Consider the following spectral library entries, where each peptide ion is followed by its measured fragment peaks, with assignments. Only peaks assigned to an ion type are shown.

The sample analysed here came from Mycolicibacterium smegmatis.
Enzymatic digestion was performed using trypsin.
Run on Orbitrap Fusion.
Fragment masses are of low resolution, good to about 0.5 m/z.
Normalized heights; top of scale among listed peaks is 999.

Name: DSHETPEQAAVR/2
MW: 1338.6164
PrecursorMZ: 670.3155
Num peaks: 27
175.2 169 y1
274.2 78 y2
322.1 288 b3-H2O
340.2 385 b3
416.3 65 y4
441.2 108 a4
451.2 55 b4-H2O
469.2 359 b4
470.2 69 b4 isotope
542.2 51 a5
544.3 128 y5
552.2 95 b5-H2O
560.3 143 y10-H2O++
569.3 264 y10++
661.3 125 precursor-H2O++
673.3 54 y6
770.5 999 y7
771.4 186 y7 isotope
853.5 66 y8-H2O
871.5 789 y8
872.5 108 y8 isotope
967.5 44 a9
982.5 187 y9-H2O
1000.6 577 y9
1001.5 130 y9 isotope
1049.6 74 b10-NH3
1066.4 31 b10
Certainty: 0.99

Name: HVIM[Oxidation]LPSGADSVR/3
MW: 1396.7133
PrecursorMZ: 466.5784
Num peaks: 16
157.1 185 y1-H2O
209.2 484 a2
237.2 362 b2
249.2 145 b4++
350.2 999 b3
361.2 421 y3
476.2 229 y4
497.2 592 b4
498.3 139 b4 isotope
547.3 211 y5
610.3 214 b5
611.5 109 b5 isotope
691.3 630 y7
692.4 136 y7 isotope
788.5 329 y8
789.5 194 y8 isotope
Certainty: 0.99

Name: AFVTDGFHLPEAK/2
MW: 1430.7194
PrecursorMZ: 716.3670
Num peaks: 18
120.2 435 immonium F
129.1 557 y1-H2O
147.2 431 y1
191.2 815 a2
201.2 257 y2-NH3 or b2-H2O
218.2 578 y2
219.2 999 b2
426.3 181 y4-H2O
444.3 885 y4
507.3 160 y9++
557.3 254 y5
558.2 408 y10++
607.5 311 y11++
643.5 170 b12++
898.5 241 y8
1013.6 221 y9
1114.6 295 y10
1213.7 181 y11
Certainty: 0.99

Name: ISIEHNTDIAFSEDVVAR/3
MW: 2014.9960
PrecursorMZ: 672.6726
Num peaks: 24
120.2 317 immonium F
157.1 390 y1-H2O
173.1 221 a2 or y3++
175.1 482 y1
201.0 178 b2
246.1 304 y2
286.2 210 a3
314.2 283 b3
345.1 267 y3
444.3 387 y4
455.9 490 b8++
512.2 155 b9++
559.3 571 y5
560.3 165 y5 isotope
688.4 453 y6
775.4 999 y7
776.3 195 y7 isotope
910.4 848 b8
911.4 305 b8 isotope
922.5 831 y8
923.4 222 y8 isotope
993.4 256 y9
1023.5 216 b9
1094.5 300 b10
Certainty: 0.99